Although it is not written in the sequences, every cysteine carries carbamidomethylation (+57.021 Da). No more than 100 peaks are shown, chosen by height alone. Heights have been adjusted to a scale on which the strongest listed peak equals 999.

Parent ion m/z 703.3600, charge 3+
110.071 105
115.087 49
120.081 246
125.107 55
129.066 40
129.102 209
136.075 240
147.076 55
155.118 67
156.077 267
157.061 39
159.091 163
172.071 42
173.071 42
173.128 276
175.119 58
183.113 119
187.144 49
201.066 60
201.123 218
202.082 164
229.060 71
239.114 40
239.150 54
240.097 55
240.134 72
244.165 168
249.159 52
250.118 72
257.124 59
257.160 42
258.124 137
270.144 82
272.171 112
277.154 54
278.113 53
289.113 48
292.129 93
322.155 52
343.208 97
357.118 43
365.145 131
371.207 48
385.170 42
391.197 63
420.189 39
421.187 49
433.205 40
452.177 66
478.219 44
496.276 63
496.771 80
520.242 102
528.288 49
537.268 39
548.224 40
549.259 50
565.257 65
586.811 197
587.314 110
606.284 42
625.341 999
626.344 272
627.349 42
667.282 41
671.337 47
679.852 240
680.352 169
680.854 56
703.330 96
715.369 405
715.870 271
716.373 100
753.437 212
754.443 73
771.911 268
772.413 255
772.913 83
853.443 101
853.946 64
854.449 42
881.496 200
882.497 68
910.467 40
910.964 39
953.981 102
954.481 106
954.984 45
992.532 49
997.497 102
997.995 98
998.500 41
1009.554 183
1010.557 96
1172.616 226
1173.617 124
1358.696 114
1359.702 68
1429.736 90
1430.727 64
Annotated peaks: 175.119 (y1 +R); 272.171 (y2 +P); 343.208 (y3 +A); 528.288 (y5 +GQ); 625.341 (y6 +P); 753.437 (y7 +K); 881.496 (y8 +Q); 1009.554 (y9 +Q); 1172.616 (y10 +Y); 586.811 (y10++); 1358.696 (y11 +W); 679.852 (y11++); 1429.736 (y12 +A); 715.369 (y12++); 771.911 (y13++ +L); 853.443 (y14++ +Y); 992.532 (y9-NH3); 496.771 (y9-NH3++); 671.337 (y11-NH3++); 385.170 (b4-H2O); 201.123 (a2); 249.159 (int(YL-CO)); 257.124 (int(QQ)); 257.160 (int(QK)); 258.124 (int(AW)); 277.154 (int(YL)); 292.129 (int(YQ)); 371.207 (int(LAW)); 420.189 (int(YQQ)); 421.187 (int(AWY)); 136.075 (Imm-Y); 159.091 (Imm-W); 587.314 (y10++ isotope); 626.344 (y6 isotope); 627.349 (y6 2nd isotope); 680.352 (y11++ isotope); 680.854 (y11++ 2nd isotope); 715.870 (y12++ isotope); 716.373 (y12++ 2nd isotope); 754.443 (y7 isotope); 772.413 (y13++ isotope); 772.913 (y13++ 2nd isotope); 853.946 (y14++ isotope); 854.449 (y14++ 2nd isotope); 882.497 (y8 isotope); 1010.557 (y9 isotope); 1173.617 (y10 isotope); 1359.702 (y11 isotope); 1430.727 (y12 isotope)
Assignment: [Acetyl]-VSSSYLAWYQQKPGQAPR
Posterior probability: 99%
Modifications: acetylation on the N-terminus
Precursor mass error: +4.5 ppm
Explained intensity: 63%
From protein: Immunoglobulin kappa variable 3-20 (IGKV3-20, P01619)
Position in protein: 49-66
Organism: Homo sapiens
Observed mass: 2107.058 Da
Stretches of unproven order: V1-S4, G14-Q15

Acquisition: Species sampled: Homo sapiens. The sample: material: urine; clinical group: healthy; extract: protein fraction (ultrafiltration retentate, digested); fraction: fraction 6; method: LC-MS/MS, Q Exactive. Fragmentation technique: HCD.